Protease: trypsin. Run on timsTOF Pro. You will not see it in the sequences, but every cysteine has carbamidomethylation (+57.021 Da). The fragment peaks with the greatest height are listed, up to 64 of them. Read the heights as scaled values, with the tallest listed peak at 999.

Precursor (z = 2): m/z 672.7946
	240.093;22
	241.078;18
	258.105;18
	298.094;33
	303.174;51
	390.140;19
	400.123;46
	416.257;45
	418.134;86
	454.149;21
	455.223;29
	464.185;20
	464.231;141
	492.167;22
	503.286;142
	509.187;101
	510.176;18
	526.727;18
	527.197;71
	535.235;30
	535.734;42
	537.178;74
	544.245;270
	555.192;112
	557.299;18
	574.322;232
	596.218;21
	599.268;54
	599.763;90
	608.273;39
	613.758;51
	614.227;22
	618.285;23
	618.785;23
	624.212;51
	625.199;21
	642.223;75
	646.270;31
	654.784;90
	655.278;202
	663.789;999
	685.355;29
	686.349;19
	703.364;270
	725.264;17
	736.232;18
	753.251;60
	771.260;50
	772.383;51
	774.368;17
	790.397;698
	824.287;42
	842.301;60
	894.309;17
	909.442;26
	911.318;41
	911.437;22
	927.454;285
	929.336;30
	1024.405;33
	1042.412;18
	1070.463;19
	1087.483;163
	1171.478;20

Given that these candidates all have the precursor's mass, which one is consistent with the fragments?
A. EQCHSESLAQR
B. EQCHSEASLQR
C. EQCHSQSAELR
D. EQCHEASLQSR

B, i.e. EQCHSEASLQR. For the b and y ions, the match counts are 15 for A, 19 for B, 11 for C and 11 for D.

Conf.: 99%
Matched peaks: 240.093 b2-H2O, 241.078 b2-NH3, 258.105 b2, 298.094 int CH, 303.174 y2, 390.140 a3, 400.123 b3-H2O, 416.257 y3, 418.134 b3, 455.223 y8-H2O^2, 464.231 y8^2, 503.286 y4, 527.197 a4, 535.235 y9-H2O^2, 535.734 y9-NH3^2, 537.178 b4-H2O, 544.245 y9^2, 555.192 b4, 557.299 y5-NH3, 574.322 y5, 599.268 y10-H2O^2, 599.763 y10-NH3^2, 608.273 y10^2, 614.227 a5, 624.212 b5-H2O, 625.199 b5-NH3, 642.223 b5, 663.789 p-H2O^2, 685.355 y6-H2O, 703.364 y6, 753.251 b6-H2O, 771.260 b6, 772.383 y7-H2O, 790.397 y7, 824.287 b7-H2O, 842.301 b7, 909.442 y8-H2O, 911.318 b8-H2O, 927.454 y8, 929.336 b8, 1024.405 b9-H2O, 1042.412 b9, 1070.463 y9-NH3, 1087.483 y9